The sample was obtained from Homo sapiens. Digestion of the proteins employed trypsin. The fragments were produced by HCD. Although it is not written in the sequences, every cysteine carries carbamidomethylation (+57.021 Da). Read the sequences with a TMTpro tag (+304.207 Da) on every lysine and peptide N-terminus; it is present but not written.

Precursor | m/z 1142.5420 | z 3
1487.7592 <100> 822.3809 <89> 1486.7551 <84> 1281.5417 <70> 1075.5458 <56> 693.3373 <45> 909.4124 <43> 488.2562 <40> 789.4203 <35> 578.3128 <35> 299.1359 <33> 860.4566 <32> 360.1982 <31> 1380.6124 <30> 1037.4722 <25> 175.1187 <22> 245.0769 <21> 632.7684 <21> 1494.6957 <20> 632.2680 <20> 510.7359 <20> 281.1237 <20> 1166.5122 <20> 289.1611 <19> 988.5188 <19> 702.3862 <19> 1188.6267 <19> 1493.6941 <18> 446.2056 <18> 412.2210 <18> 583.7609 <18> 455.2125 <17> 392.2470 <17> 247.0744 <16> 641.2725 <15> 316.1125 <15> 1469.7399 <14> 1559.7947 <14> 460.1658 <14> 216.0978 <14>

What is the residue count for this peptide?
Peptide length = 29 residues.

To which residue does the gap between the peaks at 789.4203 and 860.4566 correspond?
The two peaks differ by 71.0363; this matches alanine (A), residue mass 71.0371.

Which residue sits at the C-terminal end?
Residue: arginine (R).

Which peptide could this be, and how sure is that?
SGEDESQEDVLMDEAPSNLSQASTLQANR (prob. 0.99)

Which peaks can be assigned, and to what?
175.12 [y1+ +R] | 289.16 [y2+ +N] | 360.20 [y3+ +A] | 488.26 [y4+ +Q] | 702.39 [y6+ +TL] | 789.42 [y7+ +S] | 860.46 [y8+ +A] | 988.52 [y9+ +Q] | 1075.55 [y10+ +S] | 1188.63 [y11+ +L] | 1486.76 [y14+ +PSN] | 392.25 [b1+ +S] | 578.31 [b3+ +GE] | 693.34 [b4+ +D] | 822.38 [b5+ +E] | 909.41 [b6+ +S] | 1037.47 [b7+ +Q] | 1166.51 [b8+ +E] | 1281.54 [b9+ +D] | 1380.61 [b10+ +V] | 1493.69 [b11+ +L] | 1469.74 [y14-NH3+] | 216.10 [internal-SQ] | 245.08 [internal-ED] | 247.07 [internal-MD] | 281.12 [internal-PSN-H2O] | 299.14 [internal-PSN] | 316.11 [internal-DEA] | 412.22 [internal-PSNL] | 460.17 [internal-DESQ] | 1487.76 [y14+ 13C] | 1494.70 [b11+ 13C]

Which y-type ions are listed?
y1, y2, y3, y4, y6, y7, y8, y9, y10, y11 and y14.

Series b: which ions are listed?
b1, b3, b4, b5, b6, b7, b8, b9, b10 and b11.

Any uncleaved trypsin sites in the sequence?
No missed sites.

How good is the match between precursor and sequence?
We calculate m/z 1142.5360, so the error is +5.3 ppm.